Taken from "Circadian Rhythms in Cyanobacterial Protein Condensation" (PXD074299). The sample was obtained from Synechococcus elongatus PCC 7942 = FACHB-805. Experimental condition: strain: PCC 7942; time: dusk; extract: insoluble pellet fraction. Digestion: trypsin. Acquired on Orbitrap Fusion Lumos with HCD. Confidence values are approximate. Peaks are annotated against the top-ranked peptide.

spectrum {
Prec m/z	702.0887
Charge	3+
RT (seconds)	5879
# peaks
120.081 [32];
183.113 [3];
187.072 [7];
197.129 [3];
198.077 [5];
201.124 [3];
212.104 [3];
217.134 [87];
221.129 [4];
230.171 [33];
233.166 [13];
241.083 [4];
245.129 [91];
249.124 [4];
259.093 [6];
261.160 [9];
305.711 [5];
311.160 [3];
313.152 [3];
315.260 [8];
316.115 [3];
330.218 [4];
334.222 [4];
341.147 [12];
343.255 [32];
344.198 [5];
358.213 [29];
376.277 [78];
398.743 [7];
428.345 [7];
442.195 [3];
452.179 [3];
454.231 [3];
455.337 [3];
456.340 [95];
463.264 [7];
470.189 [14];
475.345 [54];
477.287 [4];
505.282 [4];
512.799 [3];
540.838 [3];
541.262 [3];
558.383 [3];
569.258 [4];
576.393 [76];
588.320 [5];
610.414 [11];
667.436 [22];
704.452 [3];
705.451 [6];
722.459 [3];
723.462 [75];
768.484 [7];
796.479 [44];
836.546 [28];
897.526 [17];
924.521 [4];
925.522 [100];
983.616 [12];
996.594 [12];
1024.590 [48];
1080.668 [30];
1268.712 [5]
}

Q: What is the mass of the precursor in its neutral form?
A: With 1.00728 as the proton mass, (m/z − 1.00728) × 3 = 2103.244 Da.

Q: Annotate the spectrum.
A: 376.277 [y1 +K[TMT6plex]], 475.345 [y2 +V], 576.393 [y3 +T], 723.462 [y4 +F], 836.546 [y5 +L], 983.616 [y6 +F], 1080.668 [y7 +P], 540.838 [y7^2], 343.255 [b1 +[TMT6plex]-L], 456.340 [b2 +L], 610.414 [b4 +PG], 667.436 [b5 +G], 796.479 [b6 +E], 925.522 [b7 +E], 1024.590 [b8 +V], 1268.712 [b10 +PF], 558.383 [y3-H2O], 705.451 [y4-H2O], 315.260 [a1], 428.345 [a2], 768.484 [a6], 897.526 [a7], 996.594 [a8], 183.113 [int(TV-H2O)], 187.072 [int(GE)], 197.129 [int(VP)], 201.124 [int(TV)], 212.104 [int(PGG)], 217.134 [int(PF-CO)], 221.129 [int(FT-CO)], 233.166 [int(FL-CO)], 241.083 [int(EE-H2O)], 245.129 [int(PF)], 249.124 [int(FT)], 259.093 [int(EE)], 261.160 [int(FL)], 316.115 [int(GEE)], 341.147 [int(PGGE)], 344.198 [int(VPF)], 358.213 [int(PFL)], 470.189 [int(PGGEE)], 505.282 [int(PFLF)], 569.258 [int(PGGEEV)], 120.081 [Imm-F], 230.171 [whole tag]

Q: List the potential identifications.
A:
1) [TMT6plex]-LLPGGEEVPFLFTVK[TMT6plex] - 0.99

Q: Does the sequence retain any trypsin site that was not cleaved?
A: No missed cleavages.

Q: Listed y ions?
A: y1, y2, y3, y4, y5, y6 and y7.

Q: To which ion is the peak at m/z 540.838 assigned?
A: The peak at m/z 540.838 is the ion y7^2, which here means the last 7 residues (PFLFTVK), charge 2+.

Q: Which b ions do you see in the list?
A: b1, b2, b4, b5, b6, b7, b8 and b10.